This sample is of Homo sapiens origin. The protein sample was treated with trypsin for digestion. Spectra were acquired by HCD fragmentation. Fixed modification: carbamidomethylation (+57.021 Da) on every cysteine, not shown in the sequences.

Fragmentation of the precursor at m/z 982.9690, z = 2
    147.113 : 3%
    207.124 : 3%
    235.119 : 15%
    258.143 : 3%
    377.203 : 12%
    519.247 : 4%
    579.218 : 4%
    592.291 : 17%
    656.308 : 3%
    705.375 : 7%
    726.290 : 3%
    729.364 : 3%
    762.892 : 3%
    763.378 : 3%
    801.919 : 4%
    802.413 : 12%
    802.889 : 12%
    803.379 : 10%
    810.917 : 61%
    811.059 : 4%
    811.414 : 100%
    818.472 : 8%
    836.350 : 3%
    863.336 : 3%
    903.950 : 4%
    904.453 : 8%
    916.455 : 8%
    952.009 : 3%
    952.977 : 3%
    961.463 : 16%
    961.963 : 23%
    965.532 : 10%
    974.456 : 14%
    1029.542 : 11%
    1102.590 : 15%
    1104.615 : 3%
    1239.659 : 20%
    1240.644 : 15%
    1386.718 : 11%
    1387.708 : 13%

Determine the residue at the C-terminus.
K = lysine.

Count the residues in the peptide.
The peptide has 16 residues.

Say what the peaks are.
147.113 [y1]; 377.203 [y3]; 592.291 [y5]; 705.375 [y6]; 818.472 [y7]; 965.532 [y8]; 1102.590 [y9]; 1239.659 [y10]; 1386.718 [y11]; 810.917 [y13^2]; 903.950 [y15^2]; 579.218 [b5]; 726.290 [b6]; 863.336 [b7]; 258.143 [y2-18]; 801.919 [y13-18^2]; 802.413 [y13-17^2]; 974.456 [precursor-17^2]; 207.124 [PH-28 internal]; 235.119 [PH internal]; 519.247 [PHFH internal]; 656.308 [PHFHH internal]; 803.379 [PHFHHF internal]; 811.414 [y13^2 13C]

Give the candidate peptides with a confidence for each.
[Carbamyl]-DADPHFHHFLLSQTEK - confident

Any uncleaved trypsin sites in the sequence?
No.

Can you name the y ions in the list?
y1, y3, y5, y6, y7, y8, y9, y10, y11, y13 and y15.